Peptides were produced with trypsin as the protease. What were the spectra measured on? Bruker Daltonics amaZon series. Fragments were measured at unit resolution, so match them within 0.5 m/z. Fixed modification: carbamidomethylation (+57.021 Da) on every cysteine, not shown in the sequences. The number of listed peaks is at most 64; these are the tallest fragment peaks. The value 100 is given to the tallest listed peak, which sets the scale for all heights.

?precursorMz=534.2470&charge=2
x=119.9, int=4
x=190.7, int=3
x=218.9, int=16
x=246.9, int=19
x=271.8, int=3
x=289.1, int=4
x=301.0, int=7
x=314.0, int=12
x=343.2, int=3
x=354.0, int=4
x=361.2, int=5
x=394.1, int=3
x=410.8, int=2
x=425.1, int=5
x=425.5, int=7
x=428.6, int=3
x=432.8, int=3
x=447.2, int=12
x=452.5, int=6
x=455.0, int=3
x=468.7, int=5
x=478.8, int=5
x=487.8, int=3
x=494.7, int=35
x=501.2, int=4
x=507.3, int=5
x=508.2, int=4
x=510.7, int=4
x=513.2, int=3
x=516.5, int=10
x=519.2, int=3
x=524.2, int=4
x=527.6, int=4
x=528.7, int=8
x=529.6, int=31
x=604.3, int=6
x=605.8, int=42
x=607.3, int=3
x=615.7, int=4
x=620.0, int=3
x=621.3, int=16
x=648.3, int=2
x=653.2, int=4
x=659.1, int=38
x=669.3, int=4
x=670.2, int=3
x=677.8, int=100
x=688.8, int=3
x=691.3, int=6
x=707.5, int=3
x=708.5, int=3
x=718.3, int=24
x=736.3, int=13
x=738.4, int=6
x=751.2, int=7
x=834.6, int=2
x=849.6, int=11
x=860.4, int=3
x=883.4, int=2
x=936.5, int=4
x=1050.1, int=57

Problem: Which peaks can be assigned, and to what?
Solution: 218.9 b2, 289.1 y2, 314.0 b3-18, 343.2 y3-17, 447.2 b4, 468.7 y8^2, 507.3 y4, 604.3 y5-17, 621.3 y5, 691.3 b6-17, 718.3 y6-18, 736.3 y6, 849.6 y7, 936.5 y8

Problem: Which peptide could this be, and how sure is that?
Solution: MSIDNFANR
Assignment confidence: confident

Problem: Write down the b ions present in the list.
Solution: b2 and b4.

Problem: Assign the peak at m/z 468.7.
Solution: That peak, m/z 468.7, is y8^2: the last 8 residues (SIDNFANR), charge 2+.

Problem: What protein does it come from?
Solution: Carbon monoxide dehydrogenase (cdhA, K0NEL0), residues 414 to 422.